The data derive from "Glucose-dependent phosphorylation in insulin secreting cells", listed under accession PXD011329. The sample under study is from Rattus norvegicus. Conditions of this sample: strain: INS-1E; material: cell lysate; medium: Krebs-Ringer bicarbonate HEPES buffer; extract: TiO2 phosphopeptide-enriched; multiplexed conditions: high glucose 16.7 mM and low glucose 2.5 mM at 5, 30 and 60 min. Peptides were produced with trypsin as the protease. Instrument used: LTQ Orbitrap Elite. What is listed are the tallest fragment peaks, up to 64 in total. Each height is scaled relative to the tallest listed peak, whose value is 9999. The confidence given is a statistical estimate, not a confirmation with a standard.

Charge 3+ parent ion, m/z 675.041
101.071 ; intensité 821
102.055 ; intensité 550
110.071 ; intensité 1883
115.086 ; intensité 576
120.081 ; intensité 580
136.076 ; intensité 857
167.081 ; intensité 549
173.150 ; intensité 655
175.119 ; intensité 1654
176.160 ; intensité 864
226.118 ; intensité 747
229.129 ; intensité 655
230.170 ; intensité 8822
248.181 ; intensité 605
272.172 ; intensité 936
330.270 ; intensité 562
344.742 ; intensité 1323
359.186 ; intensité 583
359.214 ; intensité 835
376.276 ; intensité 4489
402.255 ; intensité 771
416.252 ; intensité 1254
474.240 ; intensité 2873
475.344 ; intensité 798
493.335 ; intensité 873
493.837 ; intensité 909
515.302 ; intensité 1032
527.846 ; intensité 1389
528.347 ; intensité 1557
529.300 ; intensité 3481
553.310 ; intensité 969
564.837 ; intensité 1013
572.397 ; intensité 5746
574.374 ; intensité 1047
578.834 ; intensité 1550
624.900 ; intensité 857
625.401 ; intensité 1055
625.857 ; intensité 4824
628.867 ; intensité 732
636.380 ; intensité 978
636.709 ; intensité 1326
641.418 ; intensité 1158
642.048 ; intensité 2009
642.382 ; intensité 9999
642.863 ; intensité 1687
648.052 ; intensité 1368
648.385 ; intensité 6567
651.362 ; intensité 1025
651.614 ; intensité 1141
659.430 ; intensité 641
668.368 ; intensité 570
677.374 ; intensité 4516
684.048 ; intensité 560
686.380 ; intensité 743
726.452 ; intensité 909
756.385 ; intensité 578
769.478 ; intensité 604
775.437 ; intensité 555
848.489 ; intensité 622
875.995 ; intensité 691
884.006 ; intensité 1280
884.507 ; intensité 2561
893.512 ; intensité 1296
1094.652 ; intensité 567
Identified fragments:
101.071: Imm-Q
102.055: Imm-E
230.170: tag ion
359.214: b1
376.276: y1
416.252: b3^2
474.240: b2
475.344: y2
529.300: b5^2
572.397: y3
578.834: b6^2
641.418: y4-98
642.382: precursor-98^3
642.863: b7^2
677.374: b8-98^2
726.452: y9-98^2
769.478: y5-98
775.437: y9^2
Possible sequences:
1. [+229.1629]-EDK[+229.1629]PEVQS[+79.9663]PVK[+229.1629] (99%)
Modified residues: a TMT 6/10/11-plex tag on the N-terminus, a TMT 6/10/11-plex tag on K3, phosphorylation on S8 and a TMT 6/10/11-plex tag on K11 | Molecular formula: C78[13C]12H151N17[15N]3O29P | Theoretical neutral mass: 2022.1007 Da | Matched intensity: 48% | Backbone bonds with an ion: 9 of 10 | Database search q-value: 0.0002 | Protein match: (E3-independent) E2 ubiquitin-conjugating enzyme (Ube2o, A0A8I6A0W6) | Position in protein: 889-899 | Organism: Rattus norvegicus | Order taken from the database: P4-E5